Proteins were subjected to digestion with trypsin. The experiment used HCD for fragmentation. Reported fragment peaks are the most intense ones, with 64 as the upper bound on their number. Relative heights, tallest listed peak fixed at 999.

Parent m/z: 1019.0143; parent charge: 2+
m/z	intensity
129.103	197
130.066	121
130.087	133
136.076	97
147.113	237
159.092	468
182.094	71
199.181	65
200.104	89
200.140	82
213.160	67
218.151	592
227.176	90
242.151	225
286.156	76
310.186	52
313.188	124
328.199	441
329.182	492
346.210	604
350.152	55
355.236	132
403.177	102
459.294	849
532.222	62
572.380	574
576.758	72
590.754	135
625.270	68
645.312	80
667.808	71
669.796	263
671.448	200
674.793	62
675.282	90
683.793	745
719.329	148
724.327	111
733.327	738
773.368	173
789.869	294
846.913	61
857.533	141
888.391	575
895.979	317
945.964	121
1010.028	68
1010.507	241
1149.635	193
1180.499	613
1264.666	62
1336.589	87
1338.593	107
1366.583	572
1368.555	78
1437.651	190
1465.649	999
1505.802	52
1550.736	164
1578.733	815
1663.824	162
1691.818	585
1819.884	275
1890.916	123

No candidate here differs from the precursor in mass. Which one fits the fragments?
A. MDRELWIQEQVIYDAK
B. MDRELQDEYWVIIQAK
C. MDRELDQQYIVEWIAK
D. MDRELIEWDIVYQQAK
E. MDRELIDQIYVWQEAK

Answer: B
Series b and y, matched ions: 10 for A, 28 for B, 12 for C, 12 for D and 10 for E.

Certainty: 99%
Interpreted peaks: 129.103 is y1-H2O; 130.087 is y1-NH3; 136.076 is Y immonium; 147.113 is y1; 159.092 is W immonium; 199.181 is int(II-CO); 200.104 is int(QA); 200.140 is y2-H2O; 213.160 is int(VI); 218.151 is y2; 227.176 is int(II); 242.151 is int(LQ); 286.156 is int(WV); 313.188 is int(IQA); 328.199 is y3-H2O; 329.182 is y3-NH3; 346.210 is y3; 350.152 is int(YW); 355.236 is int(IIQ); 403.177 is b3; 459.294 is y4; 532.222 is b4; 572.380 is y5; 590.754 is b9(2+); 645.312 is b5; 671.448 is y6; 674.793 is b10-H2O(2+); 675.282 is b10-NH3(2+); 683.793 is b10(2+); 724.327 is b11-H2O(2+); 733.327 is b11(2+); 773.368 is b6; 789.869 is b12(2+); 857.533 is y7; 888.391 is b7; 895.979 is y14(2+); 945.964 is b15(2+); 1010.507 is precursor-NH3(2+); 1149.635 is y9; 1180.499 is b9; 1264.666 is y10; 1338.593 is a10; 1366.583 is b10; 1437.651 is a11; 1465.649 is b11; 1505.802 is y12; 1550.736 is a12; 1578.733 is b12; 1663.824 is a13; 1691.818 is b13; 1819.884 is b14; 1890.916 is b15